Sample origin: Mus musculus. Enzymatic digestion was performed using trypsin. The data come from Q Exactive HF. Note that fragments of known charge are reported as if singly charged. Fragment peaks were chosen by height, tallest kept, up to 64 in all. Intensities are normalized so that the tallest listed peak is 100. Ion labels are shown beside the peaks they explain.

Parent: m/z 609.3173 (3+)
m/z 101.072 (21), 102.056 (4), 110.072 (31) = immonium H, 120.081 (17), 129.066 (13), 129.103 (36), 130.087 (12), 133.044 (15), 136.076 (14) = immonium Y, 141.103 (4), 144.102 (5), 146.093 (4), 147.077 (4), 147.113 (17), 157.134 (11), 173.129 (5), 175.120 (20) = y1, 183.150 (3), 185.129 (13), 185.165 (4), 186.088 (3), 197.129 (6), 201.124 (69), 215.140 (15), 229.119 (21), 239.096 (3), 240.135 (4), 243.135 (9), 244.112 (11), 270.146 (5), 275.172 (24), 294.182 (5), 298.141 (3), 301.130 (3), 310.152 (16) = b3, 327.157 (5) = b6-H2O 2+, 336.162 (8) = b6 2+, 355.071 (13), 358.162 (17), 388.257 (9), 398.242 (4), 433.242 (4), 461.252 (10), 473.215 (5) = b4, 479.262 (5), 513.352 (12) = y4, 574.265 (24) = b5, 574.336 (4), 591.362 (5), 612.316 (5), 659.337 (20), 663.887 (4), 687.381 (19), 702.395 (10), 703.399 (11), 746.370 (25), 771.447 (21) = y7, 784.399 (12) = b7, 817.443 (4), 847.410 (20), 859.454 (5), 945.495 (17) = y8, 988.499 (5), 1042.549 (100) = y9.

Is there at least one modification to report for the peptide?
Yes, specifically propionamide on C9.

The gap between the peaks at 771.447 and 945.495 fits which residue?
Difference 174.048, in line with cysteine (C) with propionamide (residue mass 174.046).

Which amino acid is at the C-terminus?
Arginine, written R.

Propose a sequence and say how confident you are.
TAHYTPLPC[Propionamide]GSNPLKR
ID confidence: 0.90

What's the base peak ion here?
At m/z 1042.549: y9, corresponding to the last 9 residues (PCGSNPLKR), charge 1+.

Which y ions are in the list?
y1, y4, y7, y8 and y9.